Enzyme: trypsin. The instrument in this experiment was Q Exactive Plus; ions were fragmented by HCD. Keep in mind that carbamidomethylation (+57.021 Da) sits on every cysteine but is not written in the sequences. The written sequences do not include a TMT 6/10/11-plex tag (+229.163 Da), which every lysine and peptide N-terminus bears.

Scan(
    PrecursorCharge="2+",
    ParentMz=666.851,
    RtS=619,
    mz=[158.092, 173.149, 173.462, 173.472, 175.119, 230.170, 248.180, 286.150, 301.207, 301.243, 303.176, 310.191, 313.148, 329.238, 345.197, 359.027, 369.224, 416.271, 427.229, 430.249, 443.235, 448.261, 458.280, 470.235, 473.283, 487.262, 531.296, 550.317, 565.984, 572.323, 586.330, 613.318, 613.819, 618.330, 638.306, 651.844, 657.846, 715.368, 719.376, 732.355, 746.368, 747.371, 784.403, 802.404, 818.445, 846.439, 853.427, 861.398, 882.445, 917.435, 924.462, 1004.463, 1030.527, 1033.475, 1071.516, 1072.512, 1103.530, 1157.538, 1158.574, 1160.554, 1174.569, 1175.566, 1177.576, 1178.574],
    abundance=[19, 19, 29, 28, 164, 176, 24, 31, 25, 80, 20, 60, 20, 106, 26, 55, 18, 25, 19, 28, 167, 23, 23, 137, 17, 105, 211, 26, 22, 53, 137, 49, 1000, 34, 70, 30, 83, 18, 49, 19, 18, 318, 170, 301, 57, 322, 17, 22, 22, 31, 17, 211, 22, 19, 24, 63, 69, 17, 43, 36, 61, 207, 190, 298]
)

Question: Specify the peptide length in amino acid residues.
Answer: 10 amino acid residues.

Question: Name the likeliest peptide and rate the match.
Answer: VSDSEVPSQR [near certain]

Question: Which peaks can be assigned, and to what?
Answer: 158.092 is y1-17, 175.119 is y1, 230.170 is tag ion, 286.150 is y2-17, 301.243 is a1, 303.176 is y2, 313.148 is int(PSQ), 329.238 is b1, 416.271 is b2, 470.235 is y4-17, 487.262 is y4, 531.296 is b3, 586.330 is y5, 618.330 is b4, 657.846 is precursor-18^2, 715.368 is y6, 719.376 is a5, 747.371 is b5, 802.404 is y7, 818.445 is a6, 846.439 is b6, 917.435 is y8, 1004.463 is y9, 1030.527 is b8, 1158.574 is b9

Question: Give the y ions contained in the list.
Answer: y1, y2, y4, y5, y6, y7, y8 and y9.

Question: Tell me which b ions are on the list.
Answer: b1, b2, b3, b4, b5, b6, b8 and b9.